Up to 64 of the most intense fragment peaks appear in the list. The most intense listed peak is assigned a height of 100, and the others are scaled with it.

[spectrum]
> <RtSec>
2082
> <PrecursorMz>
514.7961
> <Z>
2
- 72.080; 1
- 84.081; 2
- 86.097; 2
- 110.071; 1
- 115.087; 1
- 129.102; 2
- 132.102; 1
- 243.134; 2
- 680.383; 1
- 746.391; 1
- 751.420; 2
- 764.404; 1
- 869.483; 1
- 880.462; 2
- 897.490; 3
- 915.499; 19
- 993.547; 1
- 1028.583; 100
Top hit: AARERLAEL - about even
Annotation: y1 at 132.102, b8 at 897.490, y2-H2O at 243.134, y7-NH3 at 869.483, b6-NH3 at 680.383, b7-NH3 at 751.420, b8-NH3 at 880.462, a2 at 115.087, precursor at 1028.583, immonium L/I at 86.097

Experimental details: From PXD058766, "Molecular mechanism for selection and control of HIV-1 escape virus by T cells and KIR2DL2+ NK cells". Organisms in this study: Homo sapiens and Human immunodeficiency virus 1. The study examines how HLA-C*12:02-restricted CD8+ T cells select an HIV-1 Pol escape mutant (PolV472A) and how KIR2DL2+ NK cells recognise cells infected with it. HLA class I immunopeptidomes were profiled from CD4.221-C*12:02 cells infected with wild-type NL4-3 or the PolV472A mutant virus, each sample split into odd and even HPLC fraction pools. Conditions of this sample: strain: CD4.221-C*12:02; material: B lymphoblastoid cells; treatment: HIV-1 NL4-3 PolV472A infection; genotype: virus Pol V472A mutant; time: 3 days post infection; extract: HLA class I peptides (W6/32 immunoprecipitation); fraction: odd fraction pool. Digestion: none; peptides measured without protease treatment. The peptides were measured on Q Exactive HF.